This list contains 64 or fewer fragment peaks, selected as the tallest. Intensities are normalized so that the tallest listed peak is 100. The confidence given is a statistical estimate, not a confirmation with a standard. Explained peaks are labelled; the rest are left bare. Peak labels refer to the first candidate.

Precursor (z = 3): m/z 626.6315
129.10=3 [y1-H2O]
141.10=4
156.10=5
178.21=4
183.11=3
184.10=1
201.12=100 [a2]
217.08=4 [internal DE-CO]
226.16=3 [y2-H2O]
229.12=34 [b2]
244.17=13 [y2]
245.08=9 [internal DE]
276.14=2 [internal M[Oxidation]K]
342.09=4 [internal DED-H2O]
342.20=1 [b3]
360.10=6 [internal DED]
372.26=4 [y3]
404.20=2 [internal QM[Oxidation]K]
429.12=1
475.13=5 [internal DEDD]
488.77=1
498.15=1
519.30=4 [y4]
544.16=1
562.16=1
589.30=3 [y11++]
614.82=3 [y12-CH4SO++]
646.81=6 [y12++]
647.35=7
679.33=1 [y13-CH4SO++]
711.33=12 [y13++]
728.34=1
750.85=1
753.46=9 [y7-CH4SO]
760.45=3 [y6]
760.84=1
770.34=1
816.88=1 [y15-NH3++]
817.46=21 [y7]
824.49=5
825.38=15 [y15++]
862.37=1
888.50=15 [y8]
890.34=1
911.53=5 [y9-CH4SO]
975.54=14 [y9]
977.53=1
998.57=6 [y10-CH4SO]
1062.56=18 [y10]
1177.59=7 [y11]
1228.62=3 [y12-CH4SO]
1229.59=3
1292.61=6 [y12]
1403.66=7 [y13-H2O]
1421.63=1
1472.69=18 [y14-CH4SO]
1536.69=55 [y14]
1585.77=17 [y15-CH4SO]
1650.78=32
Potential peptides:
1. DIIDEDDSSAGLQM[Oxidation]KPK (95%)
Modified residues: oxidation on M14 | Chemical formula: C77H128N20O32S | Calculated monoisotopic mass: 1876.8724 Da | Share of listed intensity explained: 85% | Bond coverage: 13 of 16 | Organism: Trichoplusia ni | Precursor neutral mass: 1876.873 Da

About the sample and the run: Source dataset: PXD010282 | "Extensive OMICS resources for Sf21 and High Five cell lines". The study covers Spodoptera frugiperda and Trichoplusia ni. Cleavage enzyme: trypsin. Fragment m/z values are singly charged equivalents where a charge could be assigned, and as recorded otherwise.